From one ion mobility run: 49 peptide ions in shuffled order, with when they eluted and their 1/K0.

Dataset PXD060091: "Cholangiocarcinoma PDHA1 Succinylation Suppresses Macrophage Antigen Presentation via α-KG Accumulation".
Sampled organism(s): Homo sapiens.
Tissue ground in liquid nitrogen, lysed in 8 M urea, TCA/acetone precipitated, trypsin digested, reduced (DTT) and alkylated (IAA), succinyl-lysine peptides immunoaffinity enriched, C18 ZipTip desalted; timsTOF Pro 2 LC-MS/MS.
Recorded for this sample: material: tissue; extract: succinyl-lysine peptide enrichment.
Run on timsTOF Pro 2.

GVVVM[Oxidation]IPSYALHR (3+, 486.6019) RT 38.1 min; 1/K0 = 0.804
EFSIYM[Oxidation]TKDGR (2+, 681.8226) RT 21.0 min; 1/K0 = 1.010
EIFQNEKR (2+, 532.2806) RT 8.7 min; 1/K0 = 0.878
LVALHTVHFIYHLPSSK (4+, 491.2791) RT 35.7 min; 1/K0 = 0.839
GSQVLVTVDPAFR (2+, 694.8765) RT 41.3 min; 1/K0 = 0.994
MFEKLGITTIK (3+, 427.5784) RT 35.3 min; 1/K0 = 0.794
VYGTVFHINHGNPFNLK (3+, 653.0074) RT 38.2 min; 1/K0 = 0.895
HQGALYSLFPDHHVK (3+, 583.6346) RT 26.2 min; 1/K0 = 0.898
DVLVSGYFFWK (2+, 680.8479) RT 57.8 min; 1/K0 = 1.004
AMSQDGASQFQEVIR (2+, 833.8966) RT 32.8 min; 1/K0 = 1.066
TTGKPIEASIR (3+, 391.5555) RT 11.4 min; 1/K0 = 0.810
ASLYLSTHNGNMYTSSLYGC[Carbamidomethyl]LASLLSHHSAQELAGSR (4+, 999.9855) RT 54.2 min; 1/K0 = 1.131
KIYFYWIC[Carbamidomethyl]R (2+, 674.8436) RT 46.0 min; 1/K0 = 0.964
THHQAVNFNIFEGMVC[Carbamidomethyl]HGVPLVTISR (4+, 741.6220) RT 51.9 min; 1/K0 = 1.001
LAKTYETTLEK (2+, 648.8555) RT 13.2 min; 1/K0 = 0.974
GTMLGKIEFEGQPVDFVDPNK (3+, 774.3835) RT 49.1 min; 1/K0 = 0.928
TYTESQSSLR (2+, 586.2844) RT 9.8 min; 1/K0 = 0.903
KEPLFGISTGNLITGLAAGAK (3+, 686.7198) RT 52.4 min; 1/K0 = 0.919
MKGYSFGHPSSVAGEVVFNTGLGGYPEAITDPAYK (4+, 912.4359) RT 49.1 min; 1/K0 = 0.992
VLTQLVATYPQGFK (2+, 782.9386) RT 44.7 min; 1/K0 = 1.068
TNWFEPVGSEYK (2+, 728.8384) RT 40.6 min; 1/K0 = 0.981
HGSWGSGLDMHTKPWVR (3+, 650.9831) RT 27.2 min; 1/K0 = 0.911
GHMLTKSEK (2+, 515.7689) RT 6.0 min; 1/K0 = 0.884
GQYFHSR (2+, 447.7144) RT 7.4 min; 1/K0 = 0.823
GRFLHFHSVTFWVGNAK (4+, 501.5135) RT 36.8 min; 1/K0 = 0.817
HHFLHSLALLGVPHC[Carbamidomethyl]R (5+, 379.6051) RT 29.1 min; 1/K0 = 0.790
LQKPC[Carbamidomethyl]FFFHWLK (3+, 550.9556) RT 46.4 min; 1/K0 = 0.854
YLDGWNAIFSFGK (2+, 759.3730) RT 59.2 min; 1/K0 = 1.032
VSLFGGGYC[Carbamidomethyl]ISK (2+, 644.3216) RT 40.2 min; 1/K0 = 0.957
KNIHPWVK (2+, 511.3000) RT 8.7 min; 1/K0 = 0.868
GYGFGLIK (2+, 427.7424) RT 38.3 min; 1/K0 = 0.814
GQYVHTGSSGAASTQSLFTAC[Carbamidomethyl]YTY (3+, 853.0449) RT 43.0 min; 1/K0 = 0.988
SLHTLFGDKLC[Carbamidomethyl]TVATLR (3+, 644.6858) RT 41.3 min; 1/K0 = 0.899
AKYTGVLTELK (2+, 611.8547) RT 26.6 min; 1/K0 = 0.957
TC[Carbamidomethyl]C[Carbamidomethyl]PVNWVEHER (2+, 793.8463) RT 24.9 min; 1/K0 = 1.048
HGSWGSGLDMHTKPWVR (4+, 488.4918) RT 27.2 min; 1/K0 = 0.807
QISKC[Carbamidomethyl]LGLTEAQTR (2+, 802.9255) RT 19.0 min; 1/K0 = 1.073
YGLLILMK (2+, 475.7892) RT 51.6 min; 1/K0 = 0.848
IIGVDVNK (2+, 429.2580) RT 20.9 min; 1/K0 = 0.796
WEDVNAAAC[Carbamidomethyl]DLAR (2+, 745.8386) RT 32.1 min; 1/K0 = 1.005
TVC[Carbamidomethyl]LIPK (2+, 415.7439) RT 26.4 min; 1/K0 = 0.784
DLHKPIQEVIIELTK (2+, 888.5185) RT 50.7 min; 1/K0 = 1.171
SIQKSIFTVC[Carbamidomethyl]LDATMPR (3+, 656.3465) RT 46.8 min; 1/K0 = 0.868
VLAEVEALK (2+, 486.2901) RT 21.9 min; 1/K0 = 0.835
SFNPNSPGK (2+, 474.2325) RT 9.2 min; 1/K0 = 0.811
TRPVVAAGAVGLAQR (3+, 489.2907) RT 22.5 min; 1/K0 = 0.867
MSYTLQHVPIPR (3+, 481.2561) RT 33.8 min; 1/K0 = 0.765
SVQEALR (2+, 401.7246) RT 10.7 min; 1/K0 = 0.754
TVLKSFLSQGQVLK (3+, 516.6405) RT 38.1 min; 1/K0 = 0.860